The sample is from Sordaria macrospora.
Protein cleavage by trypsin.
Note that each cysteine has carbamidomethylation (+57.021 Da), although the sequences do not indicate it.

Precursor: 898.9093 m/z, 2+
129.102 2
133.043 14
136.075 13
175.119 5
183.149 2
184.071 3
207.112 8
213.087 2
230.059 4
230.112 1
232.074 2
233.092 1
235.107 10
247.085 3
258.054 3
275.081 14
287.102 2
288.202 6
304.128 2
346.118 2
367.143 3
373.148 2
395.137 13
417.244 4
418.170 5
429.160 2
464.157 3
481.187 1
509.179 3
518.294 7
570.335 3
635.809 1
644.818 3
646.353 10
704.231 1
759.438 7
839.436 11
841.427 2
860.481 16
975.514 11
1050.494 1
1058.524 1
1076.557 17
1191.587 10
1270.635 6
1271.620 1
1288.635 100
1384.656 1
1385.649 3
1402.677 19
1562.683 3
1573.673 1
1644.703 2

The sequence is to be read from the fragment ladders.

The uncharged mass of the precursor at m/z 898.9093 (2+) is 1795.804 Da.

Stepping through the y ions from the C-terminus, beginning from water plus a proton (19.018):
y1 175.119: +156.101 = R
y2 288.202: +113.083 = L/I
y3 417.244: +129.042 = E
y4 518.294: +101.050 = T
y5 646.353: +128.059 = Q
y6 759.438: +113.085 = L/I
y7 860.481: +101.043 = T
y8 975.514: +115.033 = D
y9 1076.557: +101.043 = T
y10 1191.587: +115.030 = D
y11 1288.635: +97.048 = P
y12 1402.677: +114.042 = N
Remaining mass between the last y ion and MH+: 394.13 = unidentified residues

Reading the b ions from the N-terminus, with a proton (1.007) as the start:
b2 235.107: +234.100 = a gap, perhaps A + Y, or F + S, or H + P
b3 395.137: +160.030 = C(+57.02)
b4 509.179: +114.042 = N

Combined: {234.100}CNPDTDTLQTELR. These steps give only the mass of each gap. L stands for leucine or isoleucine, which have the same mass.

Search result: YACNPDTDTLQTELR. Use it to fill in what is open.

234.100: YA, 234.100 by calculation
The whole peptide comes to 1795.805 Da, against 1795.804 measured.

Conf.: 99%
Annotation: [(1288.635, "y11"), (1402.677, "y12"), (1076.557, "y9"), (860.481, "y7"), (275.081, "internal CN"), (133.043, "immonium C(cam)"), (395.137, "b3"), (136.075, "immonium Y"), (975.514, "y8"), (1191.587, "y10"), (235.107, "b2"), (646.353, "y5"), (207.112, "a2"), (518.294, "y4"), (759.438, "y6"), (1270.635, "y11-H2O"), (288.202, "y2"), (175.119, "y1"), (417.244, "y3"), (509.179, "b4"), (1385.649, "y12-NH3"), (644.818, "y11++"), (247.085, "internal CN-CO"), (367.143, "a3"), (429.160, "internal PDTD"), (232.074, "internal AC"), (213.087, "internal PD"), (346.118, "internal ACN"), (1271.620, "y11-NH3"), (704.231, "b6-NH3"), (635.809, "y11-H2O++"), (481.187, "a4"), (230.112, "internal QT"), (1384.656, "y12-H2O")]